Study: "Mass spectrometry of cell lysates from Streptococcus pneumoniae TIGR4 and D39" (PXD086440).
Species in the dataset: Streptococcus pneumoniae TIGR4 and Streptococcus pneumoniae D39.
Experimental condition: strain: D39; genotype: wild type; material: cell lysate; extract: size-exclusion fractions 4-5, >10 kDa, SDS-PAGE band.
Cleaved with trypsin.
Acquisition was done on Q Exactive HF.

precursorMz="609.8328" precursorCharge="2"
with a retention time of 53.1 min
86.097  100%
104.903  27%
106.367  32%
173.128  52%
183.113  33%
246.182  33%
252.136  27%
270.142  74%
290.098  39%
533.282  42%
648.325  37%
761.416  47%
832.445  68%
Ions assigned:
- 86.097: immonium L/I
- 173.128: a(2)
- 183.113: b(2)-H2O
- 246.182: y(2)
- 270.142: b(3)-H2O
- 648.325: y(6)
- 761.416: y(7)
- 832.445: y(8)
Candidate: LSSVALDSAEVK [90%]
Calculated mass: 1217.6503 Da
Precursor mass error: +0.6 ppm
Intensity explained: 73%
Source protein: Zinc metalloprotease ZmpB (zmpB, Q8DQN5)
Organism: Streptococcus pneumoniae
Residues whose order the peaks leave open: L1-V4, D7-E10, V11-K12